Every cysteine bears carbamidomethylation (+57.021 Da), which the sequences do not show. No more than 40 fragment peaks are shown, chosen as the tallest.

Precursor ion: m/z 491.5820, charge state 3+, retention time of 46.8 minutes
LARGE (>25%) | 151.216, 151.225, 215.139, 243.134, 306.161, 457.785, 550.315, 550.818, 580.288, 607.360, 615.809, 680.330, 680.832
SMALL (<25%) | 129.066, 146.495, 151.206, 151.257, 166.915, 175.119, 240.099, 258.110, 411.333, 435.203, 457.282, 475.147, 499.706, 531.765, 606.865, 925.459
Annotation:
mz,ion
175.12,y1
306.16,y2
435.20,y3
531.77,y8(2+)
580.29,y9(2+)
615.81,y10(2+)
680.33,y11(2+)
243.13,b2
215.14,a2
680.83,y11(2+) isotope
Sequences that fit:
1. IEAPWARVDEMR (0.99)
Formula: C64H101N19O19S
Calculated mass: 1471.7242 Da
Mass error: -0.0 ppm
Bond coverage: 7 of 11
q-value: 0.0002
Source protein: Large ribosomal subunit protein bL17m (MRPL17, Q9NRX2)
Position in protein: 42-53
Measured neutral mass: 1471.724 Da
Order not fixed by the main ion series: W5-D9

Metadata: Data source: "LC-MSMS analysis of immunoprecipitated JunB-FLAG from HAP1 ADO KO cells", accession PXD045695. Origin (species): Homo sapiens. Recorded for this sample: strain: HAP1; material: cells; genotype: ADO knockout, transfected with JUNB-FLAG plasmid; health: chronic myelogenous leukemia derived cell line; treatment: non-targeting control siRNA; dose: 25 nM siRNA; medium: IMDM; extract: JUNB-FLAG immunoprecipitation (Flag-Trap), Arg-C digest. Instrument and fragmentation method: Orbitrap Eclipse, HCD.